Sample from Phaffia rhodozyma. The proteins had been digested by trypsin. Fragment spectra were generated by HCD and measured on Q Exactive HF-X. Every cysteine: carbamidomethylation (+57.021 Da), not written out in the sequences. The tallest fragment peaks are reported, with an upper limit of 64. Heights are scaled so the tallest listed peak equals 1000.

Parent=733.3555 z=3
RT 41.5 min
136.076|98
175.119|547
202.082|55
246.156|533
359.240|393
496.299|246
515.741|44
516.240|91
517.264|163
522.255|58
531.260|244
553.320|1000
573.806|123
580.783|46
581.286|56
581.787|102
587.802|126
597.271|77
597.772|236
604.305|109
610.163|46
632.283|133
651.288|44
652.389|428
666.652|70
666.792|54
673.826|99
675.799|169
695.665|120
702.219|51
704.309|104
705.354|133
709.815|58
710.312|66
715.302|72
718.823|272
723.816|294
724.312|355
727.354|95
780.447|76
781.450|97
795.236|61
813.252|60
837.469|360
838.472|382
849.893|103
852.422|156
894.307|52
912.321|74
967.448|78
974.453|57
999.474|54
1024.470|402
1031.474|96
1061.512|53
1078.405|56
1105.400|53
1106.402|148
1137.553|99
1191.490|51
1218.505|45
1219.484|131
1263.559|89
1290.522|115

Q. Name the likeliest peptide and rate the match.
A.
  LSGK[+114.0429]HETGHIGDFTSGVADR	0.99

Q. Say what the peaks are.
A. 175.119 = y1 | 604.305 = y6 | 705.354 = y7 | 852.422 = y8 | 967.448 = y9 | 1024.470 = y10 | 1137.553 = y11 | 849.893 = y16++ | 999.474 = y18++ | 666.652 = y18+++ | 695.665 = y19+++ | 1061.512 = b9 | 531.260 = b9++ | 587.802 = b10++ | 673.826 = b12++ | 522.255 = b9-H2O++ | 727.354 = parent-H2O+++